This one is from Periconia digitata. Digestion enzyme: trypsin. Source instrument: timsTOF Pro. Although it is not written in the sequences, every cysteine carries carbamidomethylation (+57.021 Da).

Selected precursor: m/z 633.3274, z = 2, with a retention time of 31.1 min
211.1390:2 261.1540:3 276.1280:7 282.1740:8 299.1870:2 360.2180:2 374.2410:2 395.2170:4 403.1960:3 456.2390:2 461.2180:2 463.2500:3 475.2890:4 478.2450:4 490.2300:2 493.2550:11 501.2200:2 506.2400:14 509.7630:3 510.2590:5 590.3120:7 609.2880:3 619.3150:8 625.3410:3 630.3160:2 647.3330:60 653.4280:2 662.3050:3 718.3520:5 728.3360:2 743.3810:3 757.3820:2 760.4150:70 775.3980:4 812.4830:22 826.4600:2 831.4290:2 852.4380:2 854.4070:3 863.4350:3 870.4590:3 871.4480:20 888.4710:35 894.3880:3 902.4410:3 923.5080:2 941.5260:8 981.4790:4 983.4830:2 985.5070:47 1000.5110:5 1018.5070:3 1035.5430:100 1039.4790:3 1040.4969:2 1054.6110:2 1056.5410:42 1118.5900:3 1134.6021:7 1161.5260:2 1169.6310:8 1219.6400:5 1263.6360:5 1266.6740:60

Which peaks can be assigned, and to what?
261.15: y2; 374.24: y3; 475.29: y4; 590.31: y5; 647.33: y6; 760.42: y7; 888.47: y8; 1035.54: y9; 1134.60: y10; 506.24: b4; 619.32: b5; 743.38: y7-NH3; 870.46: y8-H2O; 871.45: y8-NH3; 1018.51: y9-NH3; 509.76: y9-NH3++; 478.25: a4

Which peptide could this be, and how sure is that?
{"MVFQLGDTLNK": "99%"}

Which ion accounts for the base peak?
m/z 1035.5430 corresponds to y9, i.e. the last 9 residues (FQLGDTLNK), charge 1+.

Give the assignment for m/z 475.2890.
m/z 475.2890 corresponds to y4, i.e. the last 4 residues (TLNK), charge 1+.

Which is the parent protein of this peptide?
Amine oxidase domain-containing protein (PDIGIT_LOCUS4930, A0A9W4XT58), residues 246 to 256.